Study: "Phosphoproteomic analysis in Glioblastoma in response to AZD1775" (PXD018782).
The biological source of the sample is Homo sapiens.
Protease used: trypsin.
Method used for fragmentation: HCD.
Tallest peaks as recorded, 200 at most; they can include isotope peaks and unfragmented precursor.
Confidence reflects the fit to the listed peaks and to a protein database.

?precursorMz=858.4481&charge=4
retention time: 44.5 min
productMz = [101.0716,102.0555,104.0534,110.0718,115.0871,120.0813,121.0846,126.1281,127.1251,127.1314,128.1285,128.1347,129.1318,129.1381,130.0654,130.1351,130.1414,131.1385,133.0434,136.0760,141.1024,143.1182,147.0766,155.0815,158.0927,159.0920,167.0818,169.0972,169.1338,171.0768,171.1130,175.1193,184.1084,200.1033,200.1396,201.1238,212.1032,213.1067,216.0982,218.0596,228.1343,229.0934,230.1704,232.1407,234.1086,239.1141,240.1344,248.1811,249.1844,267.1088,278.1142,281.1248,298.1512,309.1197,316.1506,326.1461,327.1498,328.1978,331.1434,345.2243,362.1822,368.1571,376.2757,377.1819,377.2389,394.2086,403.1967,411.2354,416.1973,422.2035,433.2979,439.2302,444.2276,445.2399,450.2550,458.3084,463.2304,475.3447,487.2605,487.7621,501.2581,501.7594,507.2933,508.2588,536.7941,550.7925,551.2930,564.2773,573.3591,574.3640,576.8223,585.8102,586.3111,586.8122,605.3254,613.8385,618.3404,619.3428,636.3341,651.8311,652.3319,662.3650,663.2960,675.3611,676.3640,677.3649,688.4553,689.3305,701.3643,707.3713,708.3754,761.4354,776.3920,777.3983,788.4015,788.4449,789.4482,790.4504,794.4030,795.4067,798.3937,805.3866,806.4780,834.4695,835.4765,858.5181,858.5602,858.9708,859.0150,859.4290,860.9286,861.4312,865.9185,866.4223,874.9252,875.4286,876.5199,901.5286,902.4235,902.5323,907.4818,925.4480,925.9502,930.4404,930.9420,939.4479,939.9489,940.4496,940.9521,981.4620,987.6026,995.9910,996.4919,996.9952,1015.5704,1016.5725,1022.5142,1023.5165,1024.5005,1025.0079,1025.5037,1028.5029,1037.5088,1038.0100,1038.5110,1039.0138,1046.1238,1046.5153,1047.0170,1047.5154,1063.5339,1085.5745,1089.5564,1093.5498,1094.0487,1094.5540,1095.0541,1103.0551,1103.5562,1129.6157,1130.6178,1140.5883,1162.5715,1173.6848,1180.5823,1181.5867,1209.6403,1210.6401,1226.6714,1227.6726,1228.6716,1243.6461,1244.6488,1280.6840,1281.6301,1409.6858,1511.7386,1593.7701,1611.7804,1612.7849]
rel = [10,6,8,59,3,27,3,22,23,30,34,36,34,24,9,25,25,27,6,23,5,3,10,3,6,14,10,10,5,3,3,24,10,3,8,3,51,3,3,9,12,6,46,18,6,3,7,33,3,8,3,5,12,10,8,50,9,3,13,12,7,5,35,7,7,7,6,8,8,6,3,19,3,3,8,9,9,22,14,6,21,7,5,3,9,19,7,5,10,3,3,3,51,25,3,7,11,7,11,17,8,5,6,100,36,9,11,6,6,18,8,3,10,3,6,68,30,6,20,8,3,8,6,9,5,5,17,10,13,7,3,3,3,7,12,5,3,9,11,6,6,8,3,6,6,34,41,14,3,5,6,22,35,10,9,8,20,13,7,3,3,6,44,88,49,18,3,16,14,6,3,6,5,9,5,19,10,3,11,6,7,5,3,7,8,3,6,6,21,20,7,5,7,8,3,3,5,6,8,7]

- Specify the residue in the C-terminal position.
  Residue: arginine (R).

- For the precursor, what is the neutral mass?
  Evaluating 4 × (m/z − 1.00728) gives 3429.763 Da.

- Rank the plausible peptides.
  1) [TMT6plex]-GYWASLDASTQTTHELTIPNNLIGC[Carbamidomethyl]IIGR: almost certain, 99%

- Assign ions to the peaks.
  {"101.07": "immonium Q", "102.06": "immonium E", "110.07": "immonium H", "126.13": "reporter ion", "127.13": "reporter ion", "127.13": "reporter ion", "128.13": "reporter ion", "128.13": "reporter ion", "129.13": "reporter ion", "129.14": "reporter ion", "130.14": "reporter ion", "130.14": "reporter ion", "131.14": "reporter ion", "133.04": "immonium C(cam)", "136.08": "immonium Y", "143.12": "int IG-CO", "158.09": "y1-NH3", "159.09": "immonium W", "171.11": "int IG", "175.12": "y1", "184.11": "int PN-CO", "200.14": "int NL-CO", "201.12": "int SL", "212.10": "int PN", "213.11": "int PN M+1", "218.06": "int GC[Carbamidomethyl]", "228.13": "int NL", "229.09": "int NN", "230.17": "cleaved tag", "232.14": "y2", "239.11": "int TH", "267.11": "int HE", "316.15": "int SLD", "326.15": "int PNN", "327.15": "int PNN M+1", "328.20": "y3-NH3", "331.14": "int IGC[Carbamidomethyl]", "345.22": "y3", "368.16": "int THE", "439.23": "int IPNN", "444.23": "int LIGC[Carbamidomethyl]", "450.26": "b2", "458.31": "y4", "605.33": "y11-NH3 2+", "613.84": "y11 2+", "618.34": "y5", "619.34": "y5 M+1", "636.33": "b3", "675.36": "y6", "676.36": "y6 M+1", "677.36": "y6 M+2", "707.37": "b4", "708.38": "b4 M+1", "776.39": "b5-H2O", "777.40": "b5-H2O M+1", "788.44": "y7", "789.45": "y7 M+1", "790.45": "y7 M+2", "794.40": "b5", "795.41": "b5 M+1", "865.92": "b14-H2O 2+", "874.93": "b14 2+", "875.43": "b14 2+ M+1", "901.53": "y8", "902.53": "y8 M+1", "907.48": "b6", "930.44": "b15-H2O 2+", "930.94": "b15-H2O 2+ M+1", "939.45": "b15 2+", "939.95": "b15 2+ M+1", "940.45": "b15 2+ M+2", "940.95": "b15 2+ M+3", "995.99": "b16 2+", "996.49": "b16 2+ M+1", "997.00": "b16 2+ M+2", "1015.57": "y9", "1016.57": "y9 M+1", "1022.51": "b7", "1023.52": "b7 M+1", "1037.51": "b17-H2O 2+", "1038.01": "b17-H2O 2+ M+1", "1038.51": "b17-H2O 2+ M+2", "1039.01": "b17-H2O 2+ M+3", "1046.52": "b17 2+", "1047.02": "b17 2+ M+1", "1047.52": "b17 2+ M+2", "1093.55": "b8", "1103.06": "b18 2+", "1129.62": "y10", "1130.62": "y10 M+1", "1162.57": "b9-H2O", "1180.58": "b9", "1181.59": "b9 M+1", "1209.64": "y11-NH3", "1210.64": "y11-NH3 M+1", "1226.67": "y11", "1227.67": "y11 M+1", "1228.67": "y11 M+2", "1281.63": "b10", "1409.69": "b11", "1593.77": "b13-H2O", "1611.78": "b13", "1612.78": "b13 M+1"}